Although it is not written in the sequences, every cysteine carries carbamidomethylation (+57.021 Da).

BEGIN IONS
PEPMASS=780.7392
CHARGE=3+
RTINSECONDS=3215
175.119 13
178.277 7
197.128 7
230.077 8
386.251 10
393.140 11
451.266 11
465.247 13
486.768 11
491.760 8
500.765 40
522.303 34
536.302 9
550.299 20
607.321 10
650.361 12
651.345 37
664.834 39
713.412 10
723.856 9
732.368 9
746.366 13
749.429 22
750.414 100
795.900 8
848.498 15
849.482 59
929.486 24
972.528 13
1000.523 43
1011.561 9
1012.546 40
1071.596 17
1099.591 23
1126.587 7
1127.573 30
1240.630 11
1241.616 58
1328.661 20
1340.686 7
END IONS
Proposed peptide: TKRPVMSEAVNDYVVQ[Deamidated]AYIR (almost certain, 98%)
Modified residues: deamidation on Q16 | Elemental formula: C103H166N28O32S | Source protein: DNA replication licensing factor MCM7 (MCM7, P38132) | Protein positions: 647-666 | Species: Saccharomyces cerevisiae | Precursor neutral mass: 2339.196 Da | Order taken from the database: T1-R3, P4-M6, S7-E8, Y18-I19
Identified fragments: 175.119 y1 | 197.128 int(PV) | 230.077 int(ND) | 386.251 b3 | 393.140 int(NDY) | 451.266 y3 | 465.247 b8^2 | 491.760 b9-18^2 | 500.765 b9^2 | 522.303 y4 | 550.299 b10^2 | 607.321 b11^2 | 651.345 y5 | 664.834 b12^2 | 713.412 b6 | 746.366 b13^2 | 750.414 y6 | 795.900 b14^2 | 849.482 y7 | 929.486 b8 | 972.528 a9 | 1000.523 b9 | 1012.546 y8 | 1071.596 a10 | 1099.591 b10 | 1127.573 y9 | 1241.616 y10 | 1328.661 b12 | 1340.686 y11

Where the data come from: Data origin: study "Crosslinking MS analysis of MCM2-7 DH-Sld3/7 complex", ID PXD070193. Sample origin: Saccharomyces cerevisiae. Experimental condition: run type: fraction series; material: purified MCM2-7 double hexamer-Sld3/Sld7 protein complex; treatment: BS3 crosslinking; dose: 5 mM BS3; extract: tryptic peptides, size exclusion enriched crosslinked peptides; fraction: SEC fraction 9. Cleavage enzyme: trypsin. The measurements were made on Orbitrap Fusion Lumos.